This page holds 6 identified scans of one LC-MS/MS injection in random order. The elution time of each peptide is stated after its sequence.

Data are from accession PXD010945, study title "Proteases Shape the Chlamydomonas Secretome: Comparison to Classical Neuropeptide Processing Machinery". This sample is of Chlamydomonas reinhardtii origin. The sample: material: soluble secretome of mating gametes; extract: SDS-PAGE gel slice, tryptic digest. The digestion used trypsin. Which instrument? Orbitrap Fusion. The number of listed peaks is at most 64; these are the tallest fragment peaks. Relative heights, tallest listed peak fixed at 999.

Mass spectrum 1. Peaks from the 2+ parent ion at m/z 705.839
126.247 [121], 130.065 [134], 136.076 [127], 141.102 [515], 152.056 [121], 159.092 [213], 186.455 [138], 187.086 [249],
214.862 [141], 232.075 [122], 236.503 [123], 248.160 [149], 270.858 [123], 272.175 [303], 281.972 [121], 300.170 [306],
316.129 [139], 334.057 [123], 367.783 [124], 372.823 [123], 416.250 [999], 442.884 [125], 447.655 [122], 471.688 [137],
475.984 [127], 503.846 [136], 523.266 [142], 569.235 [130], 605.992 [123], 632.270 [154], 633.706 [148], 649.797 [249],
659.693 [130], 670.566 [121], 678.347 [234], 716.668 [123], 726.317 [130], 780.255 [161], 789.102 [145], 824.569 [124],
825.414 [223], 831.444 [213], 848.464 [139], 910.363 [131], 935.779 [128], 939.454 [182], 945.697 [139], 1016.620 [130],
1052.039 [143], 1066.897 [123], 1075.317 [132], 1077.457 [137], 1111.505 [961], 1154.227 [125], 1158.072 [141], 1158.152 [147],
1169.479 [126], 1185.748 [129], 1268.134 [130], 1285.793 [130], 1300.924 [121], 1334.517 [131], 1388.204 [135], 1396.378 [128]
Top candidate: LWGDNFFDPATK
Estimated confidence: 0.99
Matched peaks: 159.092 is immonium W | 248.160 is y(2)+ | 272.175 is a(2)+ | 300.170 is b(2)+ | 416.250 is y(4)+ | 569.235 is b(5)-NH3+ | 678.347 is y(6)+ | 825.414 is y(7)+ | 939.454 is y(8)+ | 1111.505 is y(10)+
Eluted at 105.5 min

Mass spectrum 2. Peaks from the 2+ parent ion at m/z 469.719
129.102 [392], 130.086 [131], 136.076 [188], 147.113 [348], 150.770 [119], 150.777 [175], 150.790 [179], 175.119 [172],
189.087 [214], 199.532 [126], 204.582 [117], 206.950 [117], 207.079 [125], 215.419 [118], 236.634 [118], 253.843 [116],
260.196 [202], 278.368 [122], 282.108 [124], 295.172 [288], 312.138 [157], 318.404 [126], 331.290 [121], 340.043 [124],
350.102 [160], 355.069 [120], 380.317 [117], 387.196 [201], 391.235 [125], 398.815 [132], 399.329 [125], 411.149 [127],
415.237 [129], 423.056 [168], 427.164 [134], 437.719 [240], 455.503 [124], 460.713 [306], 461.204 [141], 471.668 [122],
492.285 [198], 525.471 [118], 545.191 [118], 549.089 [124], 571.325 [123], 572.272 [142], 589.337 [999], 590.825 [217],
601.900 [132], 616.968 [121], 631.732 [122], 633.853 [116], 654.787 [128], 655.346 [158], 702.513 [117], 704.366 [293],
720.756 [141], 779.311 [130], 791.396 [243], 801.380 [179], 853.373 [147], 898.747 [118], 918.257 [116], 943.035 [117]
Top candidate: M[Oxidation]SDPTMIK
Estimated confidence: 0.99
Matched peaks: 129.102 is y(1)-H2O+ | 130.086 is y(1)-NH3+ | 147.113 is y(1)+ | 207.079 is a(2)+ | 260.196 is y(2)+ | 295.172 is y(5)++ | 350.102 is b(3)+ | 387.196 is y(7)-H2O++ | 391.235 is y(3)+ | 437.719 is p-CH4SO++ | 460.713 is p-H2O++ | 461.204 is p-NH3++ | 492.285 is y(4)+ | 571.325 is y(5)-H2O+ | 589.337 is y(5)+ | 704.366 is y(6)+ | 791.396 is y(7)+
Eluted at 34.8 min

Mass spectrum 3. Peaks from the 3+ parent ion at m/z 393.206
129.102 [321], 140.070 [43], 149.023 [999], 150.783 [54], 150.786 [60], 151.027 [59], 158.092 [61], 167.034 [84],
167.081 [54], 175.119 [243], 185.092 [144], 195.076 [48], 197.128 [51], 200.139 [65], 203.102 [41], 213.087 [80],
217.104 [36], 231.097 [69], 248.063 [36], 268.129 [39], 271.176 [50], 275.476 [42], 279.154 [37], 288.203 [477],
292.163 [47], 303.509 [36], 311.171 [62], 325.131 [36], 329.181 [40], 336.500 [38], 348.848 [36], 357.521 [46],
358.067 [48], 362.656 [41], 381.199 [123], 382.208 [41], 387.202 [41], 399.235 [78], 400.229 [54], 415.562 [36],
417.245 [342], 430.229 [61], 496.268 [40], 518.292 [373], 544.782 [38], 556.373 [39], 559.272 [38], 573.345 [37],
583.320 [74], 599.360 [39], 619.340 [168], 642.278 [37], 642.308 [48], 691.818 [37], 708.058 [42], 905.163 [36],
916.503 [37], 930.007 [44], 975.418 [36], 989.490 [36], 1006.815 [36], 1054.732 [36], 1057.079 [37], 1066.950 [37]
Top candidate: AKETETTELR
Estimated confidence: 0.99
Matched peaks: 158.092 is y(1)-NH3+ | 175.119 is y(1)+ | 200.139 is b(2)+ | 271.176 is y(2)-NH3+ | 288.203 is y(2)+ | 311.171 is b(3)-H2O+ | 329.181 is b(3)+ | 387.202 is p-H2O+++ | 399.235 is y(3)-H2O+ | 417.245 is y(3)+ | 430.229 is b(4)+ | 518.292 is y(4)+ | 544.782 is y(9)-H2O++ | 559.272 is b(5)+ | 619.340 is y(5)+ | 642.308 is b(6)-H2O+
Eluted at 21.2 min

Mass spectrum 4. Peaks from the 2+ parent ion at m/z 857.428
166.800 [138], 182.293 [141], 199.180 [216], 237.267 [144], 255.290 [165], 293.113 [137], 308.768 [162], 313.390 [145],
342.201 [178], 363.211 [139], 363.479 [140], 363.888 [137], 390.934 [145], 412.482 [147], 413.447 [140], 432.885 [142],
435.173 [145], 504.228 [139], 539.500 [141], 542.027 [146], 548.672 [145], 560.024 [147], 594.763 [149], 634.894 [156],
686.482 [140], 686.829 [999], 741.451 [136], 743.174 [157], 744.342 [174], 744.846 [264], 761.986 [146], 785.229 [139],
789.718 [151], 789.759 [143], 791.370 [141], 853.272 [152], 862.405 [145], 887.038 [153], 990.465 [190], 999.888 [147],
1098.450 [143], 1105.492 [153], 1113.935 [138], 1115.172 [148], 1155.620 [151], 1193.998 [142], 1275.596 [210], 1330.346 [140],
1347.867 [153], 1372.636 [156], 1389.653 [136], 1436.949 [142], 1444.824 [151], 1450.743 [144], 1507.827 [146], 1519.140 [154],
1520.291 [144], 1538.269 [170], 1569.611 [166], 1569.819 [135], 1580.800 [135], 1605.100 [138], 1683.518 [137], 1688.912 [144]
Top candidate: LLDPGLDQAMLEQDR
Estimated confidence: 0.99
Matched peaks: 199.180 is a(2)+ | 342.201 is b(3)+ | 686.829 is y(12)++ | 744.342 is y(13)++ | 744.846 is y(13)++ 13C | 791.370 is y(6)+ | 862.405 is y(7)+ | 990.465 is y(8)+ | 1105.492 is y(9)+ | 1275.596 is y(11)+
Eluted at 90.3 min

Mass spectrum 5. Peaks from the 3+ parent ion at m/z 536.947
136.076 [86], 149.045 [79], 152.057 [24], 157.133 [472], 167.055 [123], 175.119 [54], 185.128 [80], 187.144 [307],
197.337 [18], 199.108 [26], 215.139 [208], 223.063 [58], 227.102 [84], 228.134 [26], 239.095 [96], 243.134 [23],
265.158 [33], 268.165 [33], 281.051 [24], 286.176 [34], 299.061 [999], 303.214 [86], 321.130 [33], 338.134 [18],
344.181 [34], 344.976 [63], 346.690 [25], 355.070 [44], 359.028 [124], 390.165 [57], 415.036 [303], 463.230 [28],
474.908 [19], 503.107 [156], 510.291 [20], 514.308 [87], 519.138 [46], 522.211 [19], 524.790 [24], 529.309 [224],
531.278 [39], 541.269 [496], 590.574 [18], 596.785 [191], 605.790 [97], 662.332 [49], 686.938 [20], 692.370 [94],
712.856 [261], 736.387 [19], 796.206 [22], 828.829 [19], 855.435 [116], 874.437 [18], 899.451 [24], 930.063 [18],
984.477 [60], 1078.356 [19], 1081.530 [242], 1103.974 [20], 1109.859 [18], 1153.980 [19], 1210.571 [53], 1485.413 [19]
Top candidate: AITLEPEYYPEKR
Estimated confidence: 0.99
Matched peaks: 136.076 is immonium Y | 157.133 is a(2)+ | 175.119 is y(1)+ | 185.128 is b(2)+ | 187.144 is int IT-CO | 199.108 is int EP-CO | 215.139 is int IT | 227.102 is int EP | 243.134 is int LE | 265.158 is y(4)++ | 268.165 is b(3)-H2O+ | 286.176 is b(3)+ | 303.214 is y(2)+ | 344.181 is int TLE | 346.690 is y(5)++ | 390.165 is int PEY | 510.291 is b(5)-H2O+ | 529.309 is y(4)+ | 541.269 is y(8)++ | 596.785 is y(9)-H2O++ | 605.790 is y(9)++ | 662.332 is y(10)++ | 692.370 is y(5)+ | 712.856 is y(11)++ | 736.387 is b(7)-H2O+ | 855.435 is y(6)+ | 899.451 is b(8)-H2O+ | 984.477 is y(7)+ | 1081.530 is y(8)+ | 1210.571 is y(9)+
Eluted at 68.7 min

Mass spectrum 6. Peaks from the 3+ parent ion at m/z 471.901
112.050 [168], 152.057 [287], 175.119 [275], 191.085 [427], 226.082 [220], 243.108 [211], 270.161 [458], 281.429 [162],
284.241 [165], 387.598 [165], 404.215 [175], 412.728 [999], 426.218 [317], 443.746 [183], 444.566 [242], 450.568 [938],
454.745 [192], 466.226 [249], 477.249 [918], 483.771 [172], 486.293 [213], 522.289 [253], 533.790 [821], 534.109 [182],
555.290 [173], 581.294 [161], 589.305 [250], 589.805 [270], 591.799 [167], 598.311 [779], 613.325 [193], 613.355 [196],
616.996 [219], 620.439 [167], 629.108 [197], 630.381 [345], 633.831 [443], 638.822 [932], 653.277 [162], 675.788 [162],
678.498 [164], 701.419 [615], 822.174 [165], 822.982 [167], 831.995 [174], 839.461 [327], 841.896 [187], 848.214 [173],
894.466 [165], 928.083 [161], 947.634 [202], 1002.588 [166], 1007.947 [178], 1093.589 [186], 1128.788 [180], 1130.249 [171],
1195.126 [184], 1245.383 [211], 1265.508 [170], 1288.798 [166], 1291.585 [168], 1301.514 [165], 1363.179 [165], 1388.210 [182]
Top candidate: M[Oxidation]AEIEGLDAHRR
Estimated confidence: 0.99
Matched peaks: 175.119 is y(1)+ | 191.085 is a(2)+ | 270.161 is y(4)++ | 404.215 is y(7)-NH3++ | 412.728 is y(7)++ | 450.568 is p-CH4SO+++ | 466.226 is p-NH3+++ | 477.249 is y(8)++ | 522.289 is y(4)-NH3+ | 533.790 is y(9)++ | 589.305 is y(10)-H2O++ | 589.805 is y(10)-H2O++ 13C | 598.311 is y(10)++ | 633.831 is y(11)++
Eluted at 35.6 min